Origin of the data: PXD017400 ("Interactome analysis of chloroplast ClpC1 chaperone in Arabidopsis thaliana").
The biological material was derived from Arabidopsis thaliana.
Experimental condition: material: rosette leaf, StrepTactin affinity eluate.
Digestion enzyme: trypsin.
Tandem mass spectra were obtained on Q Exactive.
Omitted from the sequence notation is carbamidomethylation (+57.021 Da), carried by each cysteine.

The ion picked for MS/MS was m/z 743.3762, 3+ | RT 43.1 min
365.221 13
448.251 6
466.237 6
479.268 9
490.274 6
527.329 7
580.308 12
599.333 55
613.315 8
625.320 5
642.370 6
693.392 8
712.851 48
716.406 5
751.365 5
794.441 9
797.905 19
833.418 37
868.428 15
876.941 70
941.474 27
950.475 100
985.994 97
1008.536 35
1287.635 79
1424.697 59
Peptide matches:
1. GTVAFSAGLHGW[+31.9898]AFTLTNFAK - fairly confident
PTMs: dioxidation on W12 | Formula: C104H150N26O29 | Calculated mass: 2227.1062 Da | Bond coverage: 12 of 20 | Order taken from the database: G1-V3, G8-L9, G11-F14, F19-K21
Ion assignments:
365.221 13 y3
448.251 6 unknown
466.237 6 unknown
479.268 9 y4
490.274 6 unknown
527.329 7 unknown
580.308 12 y5
599.333 55 unknown
613.315 8 unknown
625.320 5 unknown
642.370 6 unknown
693.392 8 y6
712.851 48 y12^2+
716.406 5 unknown
751.365 5 unknown
794.441 9 y7
797.905 19 y14^2+
833.418 37 y15^2+
868.428 15 y16-NH3^2+
876.941 70 y16^2+
941.474 27 b10
950.475 100 y17^2+
985.994 97 y18^2+
1008.536 35 unknown
1287.635 79 unknown
1424.697 59 y12